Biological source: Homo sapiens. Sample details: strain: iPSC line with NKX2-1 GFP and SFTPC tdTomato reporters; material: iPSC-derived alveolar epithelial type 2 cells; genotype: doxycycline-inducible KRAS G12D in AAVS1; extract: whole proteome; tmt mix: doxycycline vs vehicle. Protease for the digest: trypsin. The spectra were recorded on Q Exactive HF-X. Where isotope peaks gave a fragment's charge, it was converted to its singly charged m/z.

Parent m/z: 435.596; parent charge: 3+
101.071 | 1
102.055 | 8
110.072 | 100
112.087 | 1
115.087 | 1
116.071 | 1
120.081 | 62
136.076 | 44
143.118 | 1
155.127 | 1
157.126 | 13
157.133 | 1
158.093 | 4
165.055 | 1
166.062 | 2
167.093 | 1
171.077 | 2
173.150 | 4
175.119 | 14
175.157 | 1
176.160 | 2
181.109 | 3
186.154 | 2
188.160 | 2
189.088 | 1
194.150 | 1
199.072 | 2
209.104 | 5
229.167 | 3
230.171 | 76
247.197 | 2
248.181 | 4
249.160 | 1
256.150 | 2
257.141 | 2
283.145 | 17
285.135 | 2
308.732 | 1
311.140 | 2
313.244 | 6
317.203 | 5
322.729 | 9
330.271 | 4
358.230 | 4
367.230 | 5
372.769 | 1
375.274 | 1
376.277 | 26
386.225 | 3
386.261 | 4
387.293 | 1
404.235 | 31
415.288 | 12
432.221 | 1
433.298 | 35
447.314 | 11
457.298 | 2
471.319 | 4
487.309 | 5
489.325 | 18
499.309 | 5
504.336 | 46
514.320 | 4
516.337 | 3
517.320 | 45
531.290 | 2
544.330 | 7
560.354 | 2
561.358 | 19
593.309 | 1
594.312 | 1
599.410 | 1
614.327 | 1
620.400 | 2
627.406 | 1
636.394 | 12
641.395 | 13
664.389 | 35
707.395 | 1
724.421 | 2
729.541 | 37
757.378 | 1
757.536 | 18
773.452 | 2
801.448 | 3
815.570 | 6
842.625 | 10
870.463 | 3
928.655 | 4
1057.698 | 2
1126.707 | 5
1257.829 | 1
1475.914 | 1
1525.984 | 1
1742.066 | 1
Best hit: (tmt)-SSIFHAGK(tmt)
Certainty: 99%
Chemical formula: C54[13C]8H99N13[15N]2O15
Intensity explained: 62%
Backbone bonds with an ion: 7 of 7
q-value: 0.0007
From protein: Vasculin (GPBP1, Q86WP2)
Organism: Homo sapiens
Observed mass: 1303.766 Da
Annotated peaks: 110.072 [immonium H], 120.081 [immonium F], 181.109 [int HA-CO], 209.104 [int HA], 230.171 [intact tag], 257.141 [int FH-CO], 285.135 [int FH], 317.203 [b1], 376.277 [y1], 386.225 [b2-H2O], 404.235 [b2], 415.288 [y2-H2O], 433.298 [y2], 487.309 [y3-NH3], 489.325 [a3], 499.309 [b3-H2O], 504.336 [y3], 517.320 [b3], 636.394 [a4], 641.395 [y4], 664.389 [b4], 773.452 [a5], 801.448 [b5]